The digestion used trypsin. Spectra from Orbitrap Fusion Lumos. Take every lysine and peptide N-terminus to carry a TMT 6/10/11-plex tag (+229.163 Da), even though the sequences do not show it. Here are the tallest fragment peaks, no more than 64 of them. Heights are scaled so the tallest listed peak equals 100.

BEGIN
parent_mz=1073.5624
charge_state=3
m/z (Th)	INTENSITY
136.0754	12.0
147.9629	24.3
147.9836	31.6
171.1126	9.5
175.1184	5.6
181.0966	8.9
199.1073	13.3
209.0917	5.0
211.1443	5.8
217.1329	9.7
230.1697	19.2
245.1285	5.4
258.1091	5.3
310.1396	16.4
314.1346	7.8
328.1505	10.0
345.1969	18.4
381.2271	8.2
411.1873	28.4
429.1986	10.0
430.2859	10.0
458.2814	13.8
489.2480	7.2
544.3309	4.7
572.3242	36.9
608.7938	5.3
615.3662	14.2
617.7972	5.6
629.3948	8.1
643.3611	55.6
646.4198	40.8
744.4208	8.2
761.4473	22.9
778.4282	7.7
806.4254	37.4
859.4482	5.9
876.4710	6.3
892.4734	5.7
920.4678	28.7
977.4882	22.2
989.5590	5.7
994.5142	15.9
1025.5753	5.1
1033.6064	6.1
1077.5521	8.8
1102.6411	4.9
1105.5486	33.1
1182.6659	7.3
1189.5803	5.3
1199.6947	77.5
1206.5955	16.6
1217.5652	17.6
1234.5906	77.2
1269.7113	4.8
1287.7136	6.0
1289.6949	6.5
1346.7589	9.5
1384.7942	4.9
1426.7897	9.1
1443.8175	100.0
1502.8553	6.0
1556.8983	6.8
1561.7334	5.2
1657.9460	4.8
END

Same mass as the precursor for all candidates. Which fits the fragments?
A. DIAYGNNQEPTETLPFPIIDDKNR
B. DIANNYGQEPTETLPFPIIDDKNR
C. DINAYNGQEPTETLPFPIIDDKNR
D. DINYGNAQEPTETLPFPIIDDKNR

Answer: C

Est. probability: 0.99
Fragment assignments: 175.12 = y_1 | 646.42 = y_3 | 761.45 = y_4 | 381.23 = y_4²⁺ | 876.47 = y_5 | 989.56 = y_6 | 1102.64 = y_7 | 1199.69 = y_8 | 1346.76 = y_9 | 1443.82 = y_10 | 1556.90 = y_11 | 1657.95 = y_12 | 345.20 = b_1 | 458.28 = b_2 | 572.32 = b_3 | 643.36 = b_4 | 806.43 = b_5 | 920.47 = b_6 | 977.49 = b_7 | 1105.55 = b_8 | 1234.59 = b_9 | 1561.73 = b_12 | 629.39 = y_3-NH3 | 744.42 = y_4-NH3 | 859.45 = y_5-NH3 | 1182.67 = y_8-NH3 | 1426.79 = y_10-NH3 | 1217.57 = b_9-NH3 | 430.29 = a_2 | 544.33 = a_3 | 615.37 = a_4 | 778.43 = a_5 | 892.47 = a_6 | 1077.55 = a_8 | 1206.60 = a_9 | 171.11 = int PT-CO | 181.10 = int PT-H2O | 199.11 = int PT | 211.14 = int LP | 217.13 = int PF-CO | 245.13 = int PF | 258.11 = int QE | 310.14 = int EPT-H2O | 328.15 = int EPT | 429.20 = int PTET | 136.08 = Imm-Y | 230.17 = whole tag